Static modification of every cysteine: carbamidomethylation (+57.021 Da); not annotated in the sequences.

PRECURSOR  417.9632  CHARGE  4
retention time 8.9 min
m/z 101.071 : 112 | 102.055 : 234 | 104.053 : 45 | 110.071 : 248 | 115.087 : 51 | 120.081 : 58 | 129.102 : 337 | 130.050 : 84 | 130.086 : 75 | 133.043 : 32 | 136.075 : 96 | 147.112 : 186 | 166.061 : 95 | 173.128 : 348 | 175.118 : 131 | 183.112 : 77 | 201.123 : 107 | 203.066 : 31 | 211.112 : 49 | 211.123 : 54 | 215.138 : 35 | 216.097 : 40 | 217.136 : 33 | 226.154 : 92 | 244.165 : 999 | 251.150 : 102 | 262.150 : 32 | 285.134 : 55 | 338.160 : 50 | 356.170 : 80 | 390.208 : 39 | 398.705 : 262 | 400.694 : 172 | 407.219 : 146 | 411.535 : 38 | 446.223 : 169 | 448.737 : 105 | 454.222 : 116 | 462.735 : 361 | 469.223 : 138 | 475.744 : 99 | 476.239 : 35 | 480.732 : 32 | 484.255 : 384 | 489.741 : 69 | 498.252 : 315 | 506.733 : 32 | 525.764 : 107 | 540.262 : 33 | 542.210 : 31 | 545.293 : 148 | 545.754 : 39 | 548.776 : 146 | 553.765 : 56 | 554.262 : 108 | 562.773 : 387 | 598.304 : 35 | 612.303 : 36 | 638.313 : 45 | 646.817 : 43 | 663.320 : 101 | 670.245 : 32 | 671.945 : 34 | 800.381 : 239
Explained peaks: y1 at 147.112, y2 at 244.165, y4 at 446.223, y5 at 545.293, b6++ at 398.705, b7++ at 462.735, b8++ at 498.252, b9++ at 562.773, b10++ at 612.303, y1-H2O at 129.102, y1-NH3 at 130.086, y2-H2O at 226.154, b7-NH3++ at 454.222, b8-NH3++ at 489.741, b9-H2O++ at 553.765, b9-NH3++ at 554.262, b11-H2O++ at 646.817, a1 at 101.071, internal-SD at 203.066, imm E at 102.055
First choice: QRPREEQAEVSDPK (confidence 99%)
Mods: none | Formula: C68H113N23O26 | Error: +0.6 ppm | Intensity explained: 51% | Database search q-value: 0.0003

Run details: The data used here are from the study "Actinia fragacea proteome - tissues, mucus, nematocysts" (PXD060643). Sample organism: Actinia fragacea. Protein digestion was performed with trypsin. The experiment used Q Exactive HF as its mass spectrometer.